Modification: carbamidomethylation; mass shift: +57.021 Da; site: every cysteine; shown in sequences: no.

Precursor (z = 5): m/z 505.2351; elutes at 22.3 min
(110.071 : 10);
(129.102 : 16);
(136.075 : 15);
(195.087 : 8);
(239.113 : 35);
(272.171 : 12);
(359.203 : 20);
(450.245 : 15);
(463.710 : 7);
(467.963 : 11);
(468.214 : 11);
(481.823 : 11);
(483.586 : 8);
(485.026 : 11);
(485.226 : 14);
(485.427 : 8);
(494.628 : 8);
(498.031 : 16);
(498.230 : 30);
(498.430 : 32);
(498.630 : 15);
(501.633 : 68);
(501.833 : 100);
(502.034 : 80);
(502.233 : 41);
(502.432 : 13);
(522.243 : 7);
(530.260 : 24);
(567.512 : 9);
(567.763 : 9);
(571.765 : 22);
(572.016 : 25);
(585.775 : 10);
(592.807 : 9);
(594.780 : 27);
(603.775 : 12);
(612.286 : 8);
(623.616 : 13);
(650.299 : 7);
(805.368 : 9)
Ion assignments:
mz,ion
110.071,imm H
136.075,imm Y
239.113,b2
272.171,y2
359.203,y3
450.245,y8++
485.026,y20^5
485.226,y20^5 M+1
485.427,y20^5 M+2
501.633,precursor-H2O^5
501.833,precursor-NH3^5
502.034,precursor-NH3^5 M+1
502.233,precursor-NH3^5 M+2
502.432,precursor-NH3^5 M+3
522.243,b9++
530.260,y9++
585.775,y10-H2O++
594.780,y10++
603.775,b10++
623.616,y15+++
650.299,y11-NH3++
Putative IDs:
1. THTGEKPYEYQECGKAFHSPR [very likely, 90%]
Monoisotopic mass: 2521.1445 Da
Mass error: -2.1 ppm
Explained intensity: 67%
Precursor neutral mass: 2521.139 Da
Residues the ladder does not order: T3-K6, P7-E9, G14-H18, P20-R21

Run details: Fragmentation was done with HCD. The sample consists of synthetic peptides.